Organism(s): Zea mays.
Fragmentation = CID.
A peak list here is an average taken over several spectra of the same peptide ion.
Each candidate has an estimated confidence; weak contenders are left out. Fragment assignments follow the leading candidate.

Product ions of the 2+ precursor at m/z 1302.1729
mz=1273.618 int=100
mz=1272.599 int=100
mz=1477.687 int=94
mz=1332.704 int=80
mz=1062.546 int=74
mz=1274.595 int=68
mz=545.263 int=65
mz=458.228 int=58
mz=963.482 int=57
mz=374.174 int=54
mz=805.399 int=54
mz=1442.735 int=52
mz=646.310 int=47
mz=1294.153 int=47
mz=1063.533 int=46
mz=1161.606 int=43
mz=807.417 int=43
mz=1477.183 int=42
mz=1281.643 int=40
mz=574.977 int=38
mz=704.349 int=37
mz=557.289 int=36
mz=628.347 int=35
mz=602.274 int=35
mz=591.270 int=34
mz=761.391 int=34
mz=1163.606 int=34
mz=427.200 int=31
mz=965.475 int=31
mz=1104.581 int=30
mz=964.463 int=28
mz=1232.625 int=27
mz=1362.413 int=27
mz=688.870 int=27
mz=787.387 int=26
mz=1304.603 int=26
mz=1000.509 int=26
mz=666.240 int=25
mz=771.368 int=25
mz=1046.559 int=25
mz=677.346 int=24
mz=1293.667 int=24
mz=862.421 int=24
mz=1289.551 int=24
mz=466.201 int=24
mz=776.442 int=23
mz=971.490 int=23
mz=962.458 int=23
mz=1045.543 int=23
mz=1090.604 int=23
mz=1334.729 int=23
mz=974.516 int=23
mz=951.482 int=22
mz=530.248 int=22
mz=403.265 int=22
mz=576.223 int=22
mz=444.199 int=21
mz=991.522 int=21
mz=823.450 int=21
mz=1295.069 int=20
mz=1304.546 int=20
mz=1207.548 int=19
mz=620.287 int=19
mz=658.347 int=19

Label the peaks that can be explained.
y4 458.228
y5 +S 545.263
y6 +T 646.310
y12 1272.599
y14 +AV 1442.735
y15++ +V 771.368
b5 444.199
b6 +I 557.289
b7 +F 704.349
b8 +T 805.399
b9 +G 862.421
b10 +T 963.482
b11 +V 1062.546
b12 +V 1161.606
b13 +A 1232.625
y13-H2O++ 677.346
b8-H2O 787.387
p-NH3++ 1293.667
b11 isotope 1063.533
y12 isotope 1273.618
p-NH3++ isotope 1294.153

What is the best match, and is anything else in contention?
AGDTVIFTGTVVAVPDVMALTSPGER
Confidence: 0.99

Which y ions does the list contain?
y4, y5, y6, y12, y14 and y15.

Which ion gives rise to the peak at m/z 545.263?
The peak at m/z 545.263 is assigned to y5, which represents the last 5 residues (SPGER), charge 1+.

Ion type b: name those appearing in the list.
b5, b6, b7, b8, b9, b10, b11, b12 and b13.